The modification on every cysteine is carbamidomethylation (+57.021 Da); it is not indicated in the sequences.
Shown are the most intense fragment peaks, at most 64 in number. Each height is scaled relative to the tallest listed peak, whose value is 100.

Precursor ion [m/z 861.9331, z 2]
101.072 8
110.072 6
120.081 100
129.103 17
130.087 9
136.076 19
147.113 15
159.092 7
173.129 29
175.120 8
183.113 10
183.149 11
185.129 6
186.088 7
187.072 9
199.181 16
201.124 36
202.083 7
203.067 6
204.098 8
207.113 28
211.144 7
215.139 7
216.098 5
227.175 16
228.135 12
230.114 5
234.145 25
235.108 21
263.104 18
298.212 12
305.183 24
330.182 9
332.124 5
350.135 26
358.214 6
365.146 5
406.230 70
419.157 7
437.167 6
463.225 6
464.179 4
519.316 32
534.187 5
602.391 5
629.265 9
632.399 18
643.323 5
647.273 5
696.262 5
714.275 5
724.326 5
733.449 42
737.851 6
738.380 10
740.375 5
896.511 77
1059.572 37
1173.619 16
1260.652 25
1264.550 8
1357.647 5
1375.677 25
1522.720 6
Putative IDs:
#1 ISFDSNYYTLITASK: very strong
Molecular formula: C79H119N17O26
Monoisotopic mass: 1721.8512 Da
Error: +0.2 ppm
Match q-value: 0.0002
Protein: Eukaryotic translation initiation factor 3 subunit I (Tb11.01.1370, Q383W8)
Protein positions: 204-218
Measured neutral mass: 1721.852 Da
Annotation: F immonium 120.081, y1-H2O 129.103, y1-NH3 130.087, Y immonium 136.076, y1 147.113, a2 173.129, b2-H2O 183.113, int LI-CO 199.181, b2 201.124, int SN 202.083, int DS 203.067, int SF-CO 207.113, int TL 215.139, int LI 227.175, y2 234.145, int SF 235.108, int FD 263.104, y3 305.183, b3-H2O 330.182, int SFD-H2O 332.124, int SFD 350.135, int SNY 365.146, y4 406.230, int SFDS 437.167, b4 463.225, int FDSN 464.179, y5 519.316, y6 632.399, b6-NH3 647.273, y7 733.449, y8 896.511, y9 1059.572, y10 1173.619, y11 1260.652, y12 1375.677

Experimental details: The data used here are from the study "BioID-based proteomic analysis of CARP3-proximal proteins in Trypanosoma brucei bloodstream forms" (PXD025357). The sample material stems from Trypanosoma brucei. Conditions of this sample: material: cells; time: bloodstream form. Proteolysis was carried out with trypsin. Measured on Q Exactive. Peaks come from MaxQuant's processed lists, in which most multiply charged fragments are given as 1+.